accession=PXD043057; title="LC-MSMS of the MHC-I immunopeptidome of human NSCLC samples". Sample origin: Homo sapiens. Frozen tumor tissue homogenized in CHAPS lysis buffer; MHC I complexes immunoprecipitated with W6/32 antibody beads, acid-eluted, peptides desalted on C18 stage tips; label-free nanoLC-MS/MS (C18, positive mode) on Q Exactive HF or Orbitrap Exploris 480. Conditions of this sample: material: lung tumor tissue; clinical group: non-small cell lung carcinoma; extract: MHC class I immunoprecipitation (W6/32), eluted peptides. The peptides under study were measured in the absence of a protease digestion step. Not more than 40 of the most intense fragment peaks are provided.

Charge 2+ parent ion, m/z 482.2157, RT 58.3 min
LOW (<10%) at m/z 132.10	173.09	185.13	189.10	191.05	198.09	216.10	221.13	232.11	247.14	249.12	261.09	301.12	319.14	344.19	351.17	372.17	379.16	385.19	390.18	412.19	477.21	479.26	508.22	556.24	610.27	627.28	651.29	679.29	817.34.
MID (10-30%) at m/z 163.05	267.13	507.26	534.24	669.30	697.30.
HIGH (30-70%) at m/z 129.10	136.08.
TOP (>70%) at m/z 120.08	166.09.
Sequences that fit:
* SCKASGYTF	secure, 99%
Chemical formula: C42H62N10O14S
Mass error: +0.1 ppm
Cleavages seen: 7 of 8
Neutral mass: 962.417 Da
Order taken from the database: S1-C2
Fragment assignments:
m/z 120.08: immonium F
m/z 136.08: immonium Y
m/z 163.05: a2
m/z 166.09: y1
m/z 191.05: b2
m/z 198.09: ASG-H2O internal
m/z 216.10: ASG internal
m/z 232.11: CK internal
m/z 249.12: y2-H2O
m/z 267.13: y2
m/z 319.14: b3
m/z 344.19: KASG internal
m/z 372.17: b4-H2O
m/z 379.16: ASGY internal
m/z 390.18: b4
m/z 412.19: y3-H2O
m/z 477.21: b5
m/z 534.24: b6
m/z 556.24: y5-H2O
m/z 627.28: y6-H2O
m/z 669.30: a7
m/z 679.29: b7-H2O
m/z 697.30: b7